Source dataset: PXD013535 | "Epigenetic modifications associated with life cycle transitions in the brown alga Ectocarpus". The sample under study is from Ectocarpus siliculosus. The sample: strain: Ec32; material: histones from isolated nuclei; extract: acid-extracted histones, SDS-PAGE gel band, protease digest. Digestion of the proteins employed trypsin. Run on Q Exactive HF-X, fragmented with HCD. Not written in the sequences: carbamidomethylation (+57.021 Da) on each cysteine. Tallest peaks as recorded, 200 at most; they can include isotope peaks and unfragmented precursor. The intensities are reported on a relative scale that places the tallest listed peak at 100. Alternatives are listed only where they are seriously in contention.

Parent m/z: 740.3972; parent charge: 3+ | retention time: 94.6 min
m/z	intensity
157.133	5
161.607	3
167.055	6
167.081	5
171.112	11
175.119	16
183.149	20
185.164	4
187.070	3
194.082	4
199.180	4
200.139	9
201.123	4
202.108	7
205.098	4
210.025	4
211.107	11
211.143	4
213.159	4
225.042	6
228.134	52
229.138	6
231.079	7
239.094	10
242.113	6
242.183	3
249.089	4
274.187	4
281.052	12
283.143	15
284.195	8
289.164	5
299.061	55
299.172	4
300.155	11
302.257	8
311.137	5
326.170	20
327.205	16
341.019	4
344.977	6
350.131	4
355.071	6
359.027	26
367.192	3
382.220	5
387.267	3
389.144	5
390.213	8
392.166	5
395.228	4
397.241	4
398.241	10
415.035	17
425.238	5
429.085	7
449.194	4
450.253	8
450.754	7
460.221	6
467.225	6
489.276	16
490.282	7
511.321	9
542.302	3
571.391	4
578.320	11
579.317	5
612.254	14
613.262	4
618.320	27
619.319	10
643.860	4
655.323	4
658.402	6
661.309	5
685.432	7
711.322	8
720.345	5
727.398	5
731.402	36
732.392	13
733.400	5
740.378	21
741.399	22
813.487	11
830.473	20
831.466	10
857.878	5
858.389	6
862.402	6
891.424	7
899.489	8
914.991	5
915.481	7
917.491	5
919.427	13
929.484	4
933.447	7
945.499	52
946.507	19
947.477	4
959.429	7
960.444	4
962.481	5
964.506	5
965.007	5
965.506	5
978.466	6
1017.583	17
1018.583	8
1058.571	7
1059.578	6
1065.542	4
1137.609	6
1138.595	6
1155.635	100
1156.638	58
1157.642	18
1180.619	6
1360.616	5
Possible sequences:
- VQVALFSATM(ox)PLDVLEVTNR - 99%
Error: +1.4 ppm
Explained intensity: 51%
Bonds covered: 14 of 19
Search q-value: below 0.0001
Protein's organism: Ectocarpus siliculosus
Precursor neutral mass: 2218.170 Da
Explained peaks:
- 171.112: int(VA)
- 175.119: y1
- 183.149: int(PL-CO)
- 185.164: int(VL-CO)
- 200.139: a2
- 201.123: int(VT)
- 211.107: b2-NH3
- 211.143: int(PL)
- 213.159: int(VL)
- 228.134: b2
- 229.138: b2 isotope
- 231.079: int(TM(ox)-H2O)
- 249.089: int(TM(ox))
- 284.195: int(VAL)
- 289.164: y2
- 299.172: int(QVA)
- 326.170: int(PLD)
- 327.205: b3
- 390.213: y3
- 398.241: b4
- 425.238: int(PLDV)
- 489.276: y4
- 490.282: y4 isotope
- 511.321: b5
- 578.320: y10++
- 618.320: y5
- 619.319: y5 isotope
- 731.402: y6
- 830.473: y7
- 899.489: b9-H2O
- 945.499: y8
- 946.507: y8 isotope
- 1058.571: y9
- 1059.578: y9 isotope
- 1137.609: y10-H2O
- 1138.595: y10-NH3
- 1155.635: y10
- 1156.638: y10 isotope
- 1157.642: y10 2nd isotope